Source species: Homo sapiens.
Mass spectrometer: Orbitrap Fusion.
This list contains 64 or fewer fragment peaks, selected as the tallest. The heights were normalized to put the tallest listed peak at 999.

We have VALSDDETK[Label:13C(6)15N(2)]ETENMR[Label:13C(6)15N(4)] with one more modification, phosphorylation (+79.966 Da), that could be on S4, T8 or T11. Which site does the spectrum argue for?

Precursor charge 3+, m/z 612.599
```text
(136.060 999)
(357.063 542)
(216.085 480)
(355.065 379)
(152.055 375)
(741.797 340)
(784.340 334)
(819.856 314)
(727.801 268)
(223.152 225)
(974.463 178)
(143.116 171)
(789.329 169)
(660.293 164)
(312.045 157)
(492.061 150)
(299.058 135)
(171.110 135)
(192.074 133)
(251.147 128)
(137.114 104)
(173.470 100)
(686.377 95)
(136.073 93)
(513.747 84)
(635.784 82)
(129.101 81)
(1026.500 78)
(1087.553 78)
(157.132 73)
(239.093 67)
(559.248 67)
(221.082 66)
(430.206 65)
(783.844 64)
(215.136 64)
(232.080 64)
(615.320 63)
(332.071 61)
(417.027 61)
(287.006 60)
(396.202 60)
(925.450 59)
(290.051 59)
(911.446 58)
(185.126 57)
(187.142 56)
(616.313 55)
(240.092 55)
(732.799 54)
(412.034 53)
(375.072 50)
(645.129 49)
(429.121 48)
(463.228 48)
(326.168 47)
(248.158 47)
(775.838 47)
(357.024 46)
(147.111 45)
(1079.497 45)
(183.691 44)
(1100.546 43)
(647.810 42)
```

Modification at S4 explains y8 2+ at 513.747, y10 2+ at 635.784 and y8 at 1026.500; modification at T8 does not. The ions y8 2+ at 513.747, y5 at 660.293 and y6 at 789.329 fit S4 and not T11. The answer is S4, corresponding to VALS[Phospho]DDETK[Label:13C(6)15N(2)]ETENMR[Label:13C(6)15N(4)].

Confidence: 99%
Peak assignments:
143.12: a2
171.11: b2
185.13: y1
430.21: y3
463.23: y7 2+
513.75: y8 2+
559.25: y4
635.78: y10 2+
660.29: y5
727.80: y12-H3PO4 2+
784.34: y13-H3PO4 2+
789.33: y6
819.86: y14-H3PO4 2+
925.45: y7
1026.50: y8